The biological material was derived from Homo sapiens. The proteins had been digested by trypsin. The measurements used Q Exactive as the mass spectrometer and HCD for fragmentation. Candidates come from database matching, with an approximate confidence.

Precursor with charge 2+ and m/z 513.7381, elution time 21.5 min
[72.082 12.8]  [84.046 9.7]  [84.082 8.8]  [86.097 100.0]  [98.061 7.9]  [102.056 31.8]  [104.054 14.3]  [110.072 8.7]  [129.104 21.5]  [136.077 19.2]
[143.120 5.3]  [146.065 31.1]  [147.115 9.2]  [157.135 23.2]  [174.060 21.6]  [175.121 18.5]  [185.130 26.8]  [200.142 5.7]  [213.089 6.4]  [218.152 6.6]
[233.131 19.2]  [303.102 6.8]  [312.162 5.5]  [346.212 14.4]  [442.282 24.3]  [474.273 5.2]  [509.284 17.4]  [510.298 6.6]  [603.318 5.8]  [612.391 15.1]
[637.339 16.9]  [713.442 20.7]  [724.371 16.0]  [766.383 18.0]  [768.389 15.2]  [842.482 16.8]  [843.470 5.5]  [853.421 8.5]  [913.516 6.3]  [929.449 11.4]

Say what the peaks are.
147.115 = y1, 218.152 = y2, 346.212 = y4, 509.284 = y5, 637.339 = y7, 724.371 = y8, 853.421 = y9, 174.060 = b1, 303.102 = b2, 129.104 = y1-H2O, 200.142 = y2-H2O, 146.065 = a1, 84.046 = imm(E-H2O), 84.082 = imm(K-NH3), 102.056 = imm(E), 104.054 = imm(M), 136.077 = imm(Y)

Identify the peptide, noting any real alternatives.
[Acetyl]-MESGAYGAAK, probability 0.99